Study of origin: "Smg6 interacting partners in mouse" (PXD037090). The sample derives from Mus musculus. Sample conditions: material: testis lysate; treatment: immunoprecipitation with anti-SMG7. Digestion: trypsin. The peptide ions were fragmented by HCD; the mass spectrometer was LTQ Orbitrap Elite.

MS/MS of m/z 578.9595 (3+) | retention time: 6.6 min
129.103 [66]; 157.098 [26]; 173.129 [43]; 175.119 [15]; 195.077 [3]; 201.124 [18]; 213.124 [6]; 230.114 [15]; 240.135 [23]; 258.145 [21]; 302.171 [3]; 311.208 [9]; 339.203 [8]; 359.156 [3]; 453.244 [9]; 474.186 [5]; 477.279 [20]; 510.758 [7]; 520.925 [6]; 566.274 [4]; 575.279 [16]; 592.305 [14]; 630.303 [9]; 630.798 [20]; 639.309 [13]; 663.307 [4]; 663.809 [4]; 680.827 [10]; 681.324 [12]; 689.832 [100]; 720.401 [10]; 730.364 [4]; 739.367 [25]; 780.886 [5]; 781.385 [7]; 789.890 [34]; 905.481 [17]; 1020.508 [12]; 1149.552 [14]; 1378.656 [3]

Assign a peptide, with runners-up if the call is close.
GVTVTQEDGQKDSSKR
Chance of being right: 0.99

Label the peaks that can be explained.
129.103 -> a2 | 157.098 -> b2 | 173.129 -> int VT-CO | 175.119 -> y1 | 201.124 -> int VT | 230.114 -> int TQ | 240.135 -> b3-H2O | 258.145 -> b3 | 302.171 -> int TVT | 339.203 -> b4-H2O | 359.156 -> int TQE | 453.244 -> y8++ | 474.186 -> int TQED | 477.279 -> y4 | 510.758 -> y9++ | 566.274 -> y10-H2O++ | 575.279 -> y10++ | 592.305 -> y5 | 630.303 -> y11-H2O++ | 630.798 -> y11-NH3++ | 639.309 -> y11++ | 680.827 -> y12-H2O++ | 681.324 -> y12-NH3++ | 689.832 -> y12++ | 720.401 -> y6 | 730.364 -> y13-H2O++ | 739.367 -> y13++ | 780.886 -> b15++ | 781.385 -> y14-NH3++ | 789.890 -> y14++ | 905.481 -> y8 | 1020.508 -> y9 | 1149.552 -> y10 | 1378.656 -> y12